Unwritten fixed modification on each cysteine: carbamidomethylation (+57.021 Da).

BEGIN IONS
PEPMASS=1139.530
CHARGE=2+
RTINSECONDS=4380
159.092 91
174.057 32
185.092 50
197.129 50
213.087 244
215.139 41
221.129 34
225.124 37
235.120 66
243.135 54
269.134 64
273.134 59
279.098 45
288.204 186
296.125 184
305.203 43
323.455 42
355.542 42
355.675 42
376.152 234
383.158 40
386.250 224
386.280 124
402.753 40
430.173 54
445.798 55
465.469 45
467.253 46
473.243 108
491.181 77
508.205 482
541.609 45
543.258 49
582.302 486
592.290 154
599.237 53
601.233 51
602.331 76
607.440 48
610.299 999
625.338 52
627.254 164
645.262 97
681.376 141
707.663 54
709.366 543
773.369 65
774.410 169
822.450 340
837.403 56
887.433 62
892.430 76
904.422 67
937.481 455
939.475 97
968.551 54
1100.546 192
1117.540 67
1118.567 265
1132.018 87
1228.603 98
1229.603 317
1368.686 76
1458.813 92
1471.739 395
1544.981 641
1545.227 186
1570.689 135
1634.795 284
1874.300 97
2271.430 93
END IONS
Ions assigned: y2 +YN (296.13) | y4 +PD (508.21) | y5 +H (645.26) | b2 +[Gln->pyro-Glu]-QI (225.12) | b4 +FT (473.24) | b5 +H (610.30) | b6 +V (709.37) | b7 +I (822.45) | b8 +D (937.48) | b9 +Y (1100.55) | b10 +Q (1228.60) | y2-NH3 (279.10) | y4-NH3 (491.18) | y5-H2O (627.25) | b5-H2O (592.29) | a2 (197.13) | a5 (582.30) | a6 (681.38) | internal-PDY (376.15) | internal-EYH (430.17) | internal-LEYH (543.26)
Top candidate: [Gln->pyro-Glu]-QIFTHVIDYQLEYHPDYN
P(correct): 0.99
Chemical formula: C107H144N24O32
Monoisotopic mass: 2277.0378 Da
Intensity explained: 48%
Cleavages seen: 11 of 17
Observed mass: 2277.045 Da
Order not shown by the fragments: Q1-I2, F3-T4, L11-Y13, P15-D16, Y17-N18

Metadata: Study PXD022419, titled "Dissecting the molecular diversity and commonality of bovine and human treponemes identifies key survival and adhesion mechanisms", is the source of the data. Sample details: organism: Treponema phagedenis; material: cell pellet. Enzyme: trypsin. The peptides were measured on Q Exactive.